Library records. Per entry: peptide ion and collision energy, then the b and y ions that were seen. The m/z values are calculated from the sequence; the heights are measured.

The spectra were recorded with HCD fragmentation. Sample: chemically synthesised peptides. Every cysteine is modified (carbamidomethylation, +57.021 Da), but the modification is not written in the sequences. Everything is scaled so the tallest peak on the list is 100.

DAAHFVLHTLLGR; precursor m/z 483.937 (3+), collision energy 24
187.071(30%) "b2"
232.140(5%) "y2"
258.108(10%) "b3"
345.224(30%) "y3"
348.711(40%) "y6++"
395.167(30%) "b4"
405.253(20%) "y7++"
446.227(65%) "b8++"
454.787(25%) "y8++"
458.309(50%) "y4"
496.751(45%) "b9++"
528.322(60%) "y9++"
542.236(15%) "b5"
553.293(10%) "b10++"
559.356(100%) "y5"
596.851(65%) "y10++"
632.370(40%) "y11++"
641.304(20%) "b6"
696.415(15%) "y6"
754.388(35%) "b7"

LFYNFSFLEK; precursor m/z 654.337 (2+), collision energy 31
147.113(7%) "y1"
261.160(43%) "b2"
276.155(9%) "y2"
389.239(15%) "y3"
424.223(2%) "b3"
524.261(2%) "y8++"
536.308(14%) "y4"
538.266(1%) "b4"
623.340(26%) "y5"
685.334(1%) "b5"
770.408(32%) "y6"
772.366(3%) "b6"
884.451(50%) "y7"
1047.515(100%) "y8"
1194.583(18%) "y9"

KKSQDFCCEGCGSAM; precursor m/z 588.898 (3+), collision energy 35
129.102(22%) "b2++"
150.058(100%) "y1"
221.095(23%) "y2"
257.197(4%) "b2"
344.229(1%) "b3"
447.711(3%) "b7++"
472.288(2%) "b4"
527.726(4%) "b8++"
587.315(5%) "b5"
592.247(5%) "b9++"
620.758(8%) "b10++"
700.773(3%) "b11++"
729.284(3%) "b12++"
734.383(4%) "b6"
772.800(4%) "b13++"
808.319(1%) "b14++"
894.414(3%) "b7"
1054.444(1%) "b8"
1183.487(2%) "b9"
1240.509(2%) "b10"

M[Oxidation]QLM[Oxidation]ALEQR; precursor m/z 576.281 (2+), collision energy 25
175.119(16%) "y1"
276.101(100%) "b2"
303.178(46%) "y2"
382.192(4%) "y6++"
389.185(65%) "b3"
432.220(60%) "y3"
438.734(12%) "y7++"
502.763(5%) "y8++"
536.221(25%) "b4"
545.304(42%) "y4"
607.258(13%) "b5"
616.341(70%) "y5"
720.342(13%) "b6"
763.377(94%) "y6"
849.384(7%) "b7"
876.461(88%) "y7"
977.443(2%) "b8"
1004.519(8%) "y8"

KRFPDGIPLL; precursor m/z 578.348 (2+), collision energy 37
132.102(8%) "y1"
245.186(33%) "y2"
285.203(9%) "b2"
342.239(53%) "y3"
351.190(3%) "b6++"
407.732(9%) "b7++"
432.272(5%) "b3"
456.259(15%) "b8++"
512.801(1%) "b9++"
529.325(2%) "b4"
644.352(40%) "b5"
701.373(88%) "b6"
814.457(100%) "b7"
911.510(16%) "b8"
1024.594(6%) "b9"

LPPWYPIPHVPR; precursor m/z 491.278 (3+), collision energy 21
211.144(21%) "b2"
272.172(2%) "y2"
303.180(11%) "y5++"
371.240(2%) "y3"
408.248(2%) "y7++"
489.780(7%) "y8++"
508.299(2%) "y4"
582.819(3%) "y9++"
605.352(11%) "y5"
631.346(100%) "y10++"
657.340(5%) "b5"
679.872(4%) "y11++"
754.392(2%) "b6"
815.489(12%) "y7"
867.476(2%) "b7"
978.552(5%) "y8"

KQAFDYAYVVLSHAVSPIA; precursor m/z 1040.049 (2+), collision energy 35
203.139(22%) "y2"
257.161(32%) "b2"
300.192(100%) "y3"
328.198(36%) "b3"
387.224(52%) "y4"
475.266(20%) "b4"
543.766(21%) "b9++"
590.293(43%) "b5"
593.301(18%) "b10++"
649.843(8%) "b11++"
693.359(7%) "b12++"
694.388(38%) "y7"
761.888(30%) "b13++"
781.420(15%) "y8"
797.407(48%) "b14++"
824.394(34%) "b7"
846.941(17%) "b15++"
890.457(13%) "b16++"
894.504(8%) "y9"
987.457(32%) "b8"
993.573(7%) "y10"
1086.526(44%) "b9"
1185.594(26%) "b10"
1255.704(5%) "y12"
1298.678(13%) "b11"
1326.742(5%) "y13"
1385.710(16%) "b12"

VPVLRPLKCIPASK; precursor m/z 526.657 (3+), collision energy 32
147.113(13%) "y1"
197.128(24%) "b2"
234.145(18%) "y2"
305.182(2%) "y3"
402.235(58%) "y4"
515.319(7%) "y5"
585.345(7%) "y10++"
641.887(93%) "y11++"
675.349(11%) "y6"
691.421(98%) "y12++"
739.947(100%) "y13++"
1013.581(4%) "y9"